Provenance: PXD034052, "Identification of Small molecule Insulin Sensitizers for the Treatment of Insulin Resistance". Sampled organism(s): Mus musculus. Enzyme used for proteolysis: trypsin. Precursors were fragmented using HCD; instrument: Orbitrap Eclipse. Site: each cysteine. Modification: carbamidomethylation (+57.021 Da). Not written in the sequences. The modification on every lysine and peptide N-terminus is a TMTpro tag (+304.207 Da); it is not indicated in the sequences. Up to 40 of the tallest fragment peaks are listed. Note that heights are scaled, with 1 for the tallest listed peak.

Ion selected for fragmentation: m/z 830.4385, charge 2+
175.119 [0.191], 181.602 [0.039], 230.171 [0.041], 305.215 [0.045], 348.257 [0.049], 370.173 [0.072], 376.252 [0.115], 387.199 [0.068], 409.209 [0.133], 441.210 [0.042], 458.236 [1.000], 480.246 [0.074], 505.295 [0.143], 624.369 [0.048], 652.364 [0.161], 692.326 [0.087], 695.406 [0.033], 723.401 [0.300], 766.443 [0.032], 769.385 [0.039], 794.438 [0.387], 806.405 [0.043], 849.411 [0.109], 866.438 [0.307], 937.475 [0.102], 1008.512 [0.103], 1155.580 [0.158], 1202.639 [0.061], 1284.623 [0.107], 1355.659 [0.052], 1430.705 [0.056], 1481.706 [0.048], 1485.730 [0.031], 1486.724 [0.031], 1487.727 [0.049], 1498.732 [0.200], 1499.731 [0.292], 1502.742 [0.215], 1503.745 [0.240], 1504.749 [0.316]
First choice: AEFAAPPVDAPDR
How sure: 99%
Chemical formula: C68[13C]7H115N17[15N]2O23; Bonds covered: 9 of 12; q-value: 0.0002; Protein: Exosome complex component RRP43 (Exosc8, Q9D753); Protein's organism: Mus musculus; Observed mass: 1658.862 Da
Annotated peaks: 458.236 = y4; 794.438 = b5; 866.438 = y8; 723.401 = b4; 175.119 = y1; 652.364 = b3; 1155.580 = y11; 505.295 = b2; 409.209 = int(PPVD); 376.252 = b1; 849.411 = y8-NH3; 1284.623 = y12; 1008.512 = y10; 937.475 = y9; 480.246 = int(PPVDA); 370.173 = y3-NH3; 387.199 = y3; 1202.639 = b9; 348.257 = a1; 624.369 = a3; 305.215 = whole tag; 441.210 = y4-NH3; 769.385 = y7; 695.406 = a4; 766.443 = a5